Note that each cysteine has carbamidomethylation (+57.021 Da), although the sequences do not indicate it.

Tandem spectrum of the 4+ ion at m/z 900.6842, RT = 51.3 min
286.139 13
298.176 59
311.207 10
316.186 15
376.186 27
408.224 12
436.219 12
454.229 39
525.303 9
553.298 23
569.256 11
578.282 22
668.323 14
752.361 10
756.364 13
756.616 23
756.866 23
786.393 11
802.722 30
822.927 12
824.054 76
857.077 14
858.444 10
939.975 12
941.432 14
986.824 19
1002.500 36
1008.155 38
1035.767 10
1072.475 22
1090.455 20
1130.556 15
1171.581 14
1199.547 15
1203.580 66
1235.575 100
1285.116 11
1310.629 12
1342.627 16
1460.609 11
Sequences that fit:
1. TTLFDPAGLDVPAM(ox)M(ox)EYASHSGTIEGFRGEVLR 90%
Mods: oxidation on M14 and oxidation on M15
Calculated mass: 3598.7072 Da
Intensity explained: 62%
Backbone bonds with an ion: 8 of 32
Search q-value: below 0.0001
From protein: Glutamate dehydrogenase (gdhA1, Q0KEF0)
Species: Cupriavidus necator
Observed mass: 3598.708 Da
Order taken from the database: T1-L3, F4-D5, P6-L9, P12-E16, S19-R33
Peak annotations:
286.139 13 int. GLD
298.176 59 b3-H2O
311.207 10 ?
316.186 15 b3
376.186 27 int. LFD
408.224 12 ?
436.219 12 ?
454.229 39 int. PAGLD
525.303 9 ?
553.298 23 int. PAGLDV
569.256 11 ?
578.282 22 b5
668.323 14 ?
752.361 10 ?
756.364 13 ?
756.616 23 ?
756.866 23 ?
786.393 11 ?
802.722 30 ?
822.927 12 y15++
824.054 76 y22+++
857.077 14 y23+++
858.444 10 y16++
939.975 12 y17++
941.432 14 ?
986.824 19 ?
1002.500 36 ?
1008.155 38 y28+++
1035.767 10 ?
1072.475 22 ?
1090.455 20 ?
1130.556 15 ?
1171.581 14 ?
1199.547 15 ?
1203.580 66 y22-CH4SO++
1235.575 100 y22++
1285.116 11 y23++
1310.629 12 y24-CH4SO++
1342.627 16 y24++
1460.609 11 ?

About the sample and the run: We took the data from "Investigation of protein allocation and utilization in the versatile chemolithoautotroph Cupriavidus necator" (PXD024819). In terms of species, the sample is from Cupriavidus necator H16. Recorded for this sample: strain: H16 (DSM 428); genome: GCA_000009285.2; material: whole cells; setting: chemostat steady state; medium: minimal medium, ammonium limitation (fructose carbon source); dilution rate: 0.20 per hour. Protease used: trypsin. Spectra from Q Exactive HF, fragmentation method HCD.